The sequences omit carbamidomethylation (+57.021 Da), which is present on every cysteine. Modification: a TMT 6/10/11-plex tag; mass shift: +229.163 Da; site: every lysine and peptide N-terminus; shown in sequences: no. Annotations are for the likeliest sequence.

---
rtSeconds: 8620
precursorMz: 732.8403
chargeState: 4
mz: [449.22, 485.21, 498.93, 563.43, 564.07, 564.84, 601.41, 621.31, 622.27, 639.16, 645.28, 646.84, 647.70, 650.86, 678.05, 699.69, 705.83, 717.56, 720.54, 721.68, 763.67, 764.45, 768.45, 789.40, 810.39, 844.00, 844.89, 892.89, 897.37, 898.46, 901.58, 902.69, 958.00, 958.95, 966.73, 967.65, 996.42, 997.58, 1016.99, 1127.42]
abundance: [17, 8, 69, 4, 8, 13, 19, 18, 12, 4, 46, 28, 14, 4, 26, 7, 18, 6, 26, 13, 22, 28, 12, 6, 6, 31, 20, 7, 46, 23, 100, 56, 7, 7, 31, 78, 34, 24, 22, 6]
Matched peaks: 901.58 is y15++, 498.93 is b6++, 897.37 is b5, 645.28 is y16+++, 996.42 is b6, 844.00 is y14++, 966.73 is y16++, 646.84 is y11++, 678.05 is y17+++, 720.54 is y12++, 997.58 is b6 13C, 898.46 is b5 13C, 763.67 is y13++, 601.41 is y15+++, 621.31 is b3, 449.22 is b5++, 768.45 is b4, 485.21 is y8++, 958.00 is y16-H2O++, 1127.42 is b7
Candidates:
1. DYIFEVMDCSM(ox)PLIGEHQVEDR	90%
Modified residues: oxidation on M11
Chemical formula: C123[13C]4H195N30[15N]O42S3
Precursor mass error: -0.7 ppm
Share of listed intensity explained: 64%
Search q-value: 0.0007
Neutral mass: 2927.332 Da
Order not fixed by the main ion series: D1-I3, P12-I14, G15-R22

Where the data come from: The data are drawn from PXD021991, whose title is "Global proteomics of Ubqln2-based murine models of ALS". Species listed for the study: Homo sapiens and Mus musculus. Sample details: material: hippocampus; tmt channels: Ubqln2 knockout and wild type littermates mixed; method: TMT10-plex SPS-MS3, Orbitrap Fusion; fraction: 4. The protease used was trypsin. How were the ions fragmented? By CID. Fragment m/z values are accurate only to about 0.5.